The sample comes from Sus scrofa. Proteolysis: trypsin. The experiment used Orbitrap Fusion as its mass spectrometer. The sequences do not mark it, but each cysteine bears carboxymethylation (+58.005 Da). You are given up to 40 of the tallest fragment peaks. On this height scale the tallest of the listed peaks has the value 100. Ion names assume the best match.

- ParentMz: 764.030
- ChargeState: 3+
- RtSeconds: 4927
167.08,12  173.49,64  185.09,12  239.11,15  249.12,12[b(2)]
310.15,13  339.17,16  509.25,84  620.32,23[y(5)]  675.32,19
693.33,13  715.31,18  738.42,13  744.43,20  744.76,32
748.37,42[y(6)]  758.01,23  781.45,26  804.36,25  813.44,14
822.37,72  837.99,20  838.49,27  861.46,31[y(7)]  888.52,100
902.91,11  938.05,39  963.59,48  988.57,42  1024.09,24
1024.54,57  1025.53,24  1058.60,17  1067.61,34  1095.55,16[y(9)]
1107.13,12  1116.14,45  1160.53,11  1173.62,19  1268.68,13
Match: FTISSDNSQNTAYLQMNSLR, probability 0.90
Modified residues: none | Share of listed intensity explained: 11% | Backbone bonds with an ion: 5 of 19 | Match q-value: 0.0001 | Observed mass: 2289.068 Da | Residues the ladder does not order: F1-T2, I3-T11, A12-Y13, M16-R20
Likely co-fragmented peptide: THAAGAPSEPSATVTIEELARPPPPTLTIK (4+), giving b(2) 239.11, b(3) 310.15, b(6) 509.25, b(8) 693.33, b(9) 822.37, y(9) 963.59